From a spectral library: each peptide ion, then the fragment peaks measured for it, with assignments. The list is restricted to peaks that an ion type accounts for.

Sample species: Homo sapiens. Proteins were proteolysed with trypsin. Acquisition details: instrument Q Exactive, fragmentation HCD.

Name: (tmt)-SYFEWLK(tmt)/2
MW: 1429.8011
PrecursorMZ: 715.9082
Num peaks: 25
120.081 59 immonium F
136.076 127 immonium Y
159.092 254 immonium W
230.170 999 whole tag
289.207 121 a1
317.202 323 b1
376.276 714 y1
440.182 38 int(YFE)
452.271 179 a2
462.255 21 b2-H2O
480.266 280 b2
489.360 328 y2
599.341 105 a3
627.334 182 b3
675.440 285 y3
706.903 51 precursor-H2O 2+
728.382 152 a4
756.376 661 b4
804.482 126 y4
914.463 120 a5
942.455 273 b5
951.551 114 y5
1027.547 40 a6
1055.541 146 b6
1114.618 84 y6
Conf.: high

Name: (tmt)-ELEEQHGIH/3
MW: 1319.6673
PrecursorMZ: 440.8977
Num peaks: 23
156.077 800 y1
167.093 28 int(HG-CO)
195.088 242 int(HG)
230.171 861 whole tag
232.125 109 y4 2+
269.161 114 y2
287.641 89 y5-NH3 2+
308.172 137 y3-H2O
326.183 192 y3
331.219 277 a1
359.214 999 b1
444.303 176 a2
463.243 100 y4
472.298 637 b2
526.766 96 b7 2+
573.346 115 a3
574.275 64 y5-NH3
601.342 567 b3
702.386 138 a4
730.384 289 b4
830.445 64 a5
840.426 26 b5-H2O
858.445 175 b5
Conf.: high

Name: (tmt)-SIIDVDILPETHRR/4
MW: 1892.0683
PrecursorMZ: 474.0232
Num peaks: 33
175.119 351 y1
187.107 224 int(DV-CO)
199.108 57 int(PE-CO)
201.123 415 int(ID-CO)
215.103 115 int(DV)
227.103 97 int(PE)
229.118 191 int(ID)
230.170 456 whole tag
285.166 116 y4 2+
289.207 156 a1
317.202 695 b1
330.129 141 int(DVD)
389.701 227 y6-NH3 2+
398.214 541 y6 2+
402.291 262 a2
412.275 67 b2-H2O
430.286 885 b2
446.243 63 y7-NH3 2+
454.756 221 y7 2+
511.299 254 y8 2+
515.376 52 a3
543.370 266 b3
552.300 147 y4-NH3
568.811 264 y9 2+
618.345 58 y10 2+
621.310 127 int(PETHR)
658.397 999 b4
675.859 30 y11 2+
681.342 104 y5-NH3
778.395 275 y6-NH3
795.423 147 y6
854.480 66 b6-H2O
872.489 160 b6
Conf.: high

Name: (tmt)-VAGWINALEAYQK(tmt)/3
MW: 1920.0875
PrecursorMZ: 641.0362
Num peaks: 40
136.076 216 immonium Y
157.134 43 int(AL-CO)
158.092 57 int(NA-CO)
159.092 52 immonium W
173.092 17 int(EA-CO)
185.129 36 int(AL)
186.087 58 int(NA)
201.087 18 int(EA)
215.139 27 int(LE-CO)
228.134 154 int(IN)
230.170 347 whole tag
243.134 82 int(LE)
244.157 27 y2-NH3 2+
292.129 21 int(YQ)
299.172 56 int(INA)
301.244 59 a1
314.171 34 int(ALE)
329.239 108 b1
376.276 553 y1
400.276 107 b2
457.297 333 b3
486.326 49 y2-H2O
487.307 181 y2-NH3
504.335 462 y2
615.382 252 a4
643.377 999 b4
650.371 16 y3-NH3
667.398 365 y3
728.466 47 a5
738.435 268 y4
756.461 448 b5
842.509 31 a6
849.466 45 y5-H2O
867.479 186 y5
870.504 357 b6
913.547 48 a7
941.541 306 b7
980.563 38 y6
1054.625 32 b8
1183.668 24 b9
Conf.: high

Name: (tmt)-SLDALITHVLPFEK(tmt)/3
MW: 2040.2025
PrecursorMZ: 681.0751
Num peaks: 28
120.081 56 immonium F
209.140 72 int(HV-CO)
211.119 87 int(TH-CO)
230.170 415 whole tag
237.135 55 int(HV)
239.114 86 int(TH)
310.213 21 int(VLP)
338.182 30 int(THV)
375.224 25 y4 2+
376.276 374 y1
430.287 58 b2
487.308 27 y2-H2O
505.318 246 y2
531.811 135 b8-H2O 2+
540.817 142 b8 2+
545.314 379 b3
590.350 59 b9 2+
616.350 426 b4
652.389 157 y3
701.438 90 a5
729.435 846 b5
749.439 999 y4
842.519 390 b6
862.524 306 y5
925.554 350 b7-H2O
943.566 492 b7
961.595 86 y6
1080.618 21 b8
Conf.: high